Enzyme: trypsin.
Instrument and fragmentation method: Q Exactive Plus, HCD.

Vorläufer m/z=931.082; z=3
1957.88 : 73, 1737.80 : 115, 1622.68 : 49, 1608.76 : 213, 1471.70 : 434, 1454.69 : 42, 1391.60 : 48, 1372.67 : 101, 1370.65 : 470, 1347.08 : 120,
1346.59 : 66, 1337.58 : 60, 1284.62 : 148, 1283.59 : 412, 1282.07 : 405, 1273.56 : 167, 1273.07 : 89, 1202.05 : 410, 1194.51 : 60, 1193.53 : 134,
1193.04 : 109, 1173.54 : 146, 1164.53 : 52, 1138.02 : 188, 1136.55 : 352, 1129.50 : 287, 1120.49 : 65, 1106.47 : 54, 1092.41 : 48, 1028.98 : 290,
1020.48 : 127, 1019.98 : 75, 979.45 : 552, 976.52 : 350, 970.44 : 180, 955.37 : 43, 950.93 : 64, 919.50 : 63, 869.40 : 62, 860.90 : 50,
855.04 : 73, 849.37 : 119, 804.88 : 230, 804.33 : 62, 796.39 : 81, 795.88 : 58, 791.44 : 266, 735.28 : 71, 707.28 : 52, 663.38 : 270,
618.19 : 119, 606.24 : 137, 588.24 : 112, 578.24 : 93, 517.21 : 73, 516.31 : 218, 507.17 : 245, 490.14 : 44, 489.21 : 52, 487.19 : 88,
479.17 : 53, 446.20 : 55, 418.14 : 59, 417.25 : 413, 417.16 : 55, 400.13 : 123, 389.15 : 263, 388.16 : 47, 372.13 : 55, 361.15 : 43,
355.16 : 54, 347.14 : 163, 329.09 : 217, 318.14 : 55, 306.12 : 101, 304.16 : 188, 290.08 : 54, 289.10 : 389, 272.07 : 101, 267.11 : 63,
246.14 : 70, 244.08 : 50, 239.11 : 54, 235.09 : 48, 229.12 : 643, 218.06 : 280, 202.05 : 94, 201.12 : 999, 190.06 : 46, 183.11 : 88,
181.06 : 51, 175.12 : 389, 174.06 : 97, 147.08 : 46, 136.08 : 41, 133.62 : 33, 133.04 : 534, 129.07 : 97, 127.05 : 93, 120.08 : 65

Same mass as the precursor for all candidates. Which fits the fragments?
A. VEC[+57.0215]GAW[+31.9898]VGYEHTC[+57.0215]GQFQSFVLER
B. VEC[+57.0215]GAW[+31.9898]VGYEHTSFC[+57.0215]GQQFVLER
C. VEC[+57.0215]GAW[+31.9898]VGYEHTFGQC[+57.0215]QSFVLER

Choice B, VEC[+57.0215]GAW[+31.9898]VGYEHTSFC[+57.0215]GQQFVLER. Ion matches (b and y): 24 for A, 28 for B and 24 for C.

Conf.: 0.90
Annotated peaks:
- 120.08: F immonium
- 129.07: int GA
- 133.04: C(cam) immonium
- 136.08: Y immonium
- 175.12: y1
- 190.06: int C[+57.0215]G-CO
- 201.12: a2
- 218.06: int C[+57.0215]G
- 229.12: b2
- 239.11: int HT
- 267.11: int EH
- 272.07: int EC[+57.0215]-H2O
- 289.10: int C[+57.0215]GA
- 290.08: int EC[+57.0215]
- 304.16: y2
- 318.14: int W[+31.9898]V
- 347.14: int GAW[+31.9898]
- 361.15: a3
- 389.15: b3
- 417.25: y3
- 418.14: int EC[+57.0215]GA
- 446.20: int GAW[+31.9898]V
- 489.21: a5
- 507.17: int C[+57.0215]GAW[+31.9898]
- 516.31: y4
- 517.21: b5
- 663.38: y5
- 707.28: a6
- 735.28: b6
- 791.44: y6
- 795.88: y13-H2O++
- 804.88: y13++
- 855.04: y21+++
- 869.40: y14++
- 919.50: y7
- 950.93: y15++
- 970.44: y16-H2O++
- 976.52: y8
- 979.45: y16++
- 1019.98: y17-H2O++
- 1020.48: y17-NH3++
- 1028.98: y17++
- 1129.50: y18-NH3++
- 1136.55: y9
- 1138.02: y18++
- 1164.53: y19-H2O++
- 1173.54: y19++
- 1193.04: y20-H2O++
- 1193.53: y20-NH3++
- 1202.05: y20++
- 1282.07: y21++
- 1337.58: y22-H2O++
- 1346.59: y22++
- 1347.08: y22++ isotope
- 1370.65: y11
- 1471.70: y12
- 1608.76: y13
- 1737.80: y14
- 1957.88: y16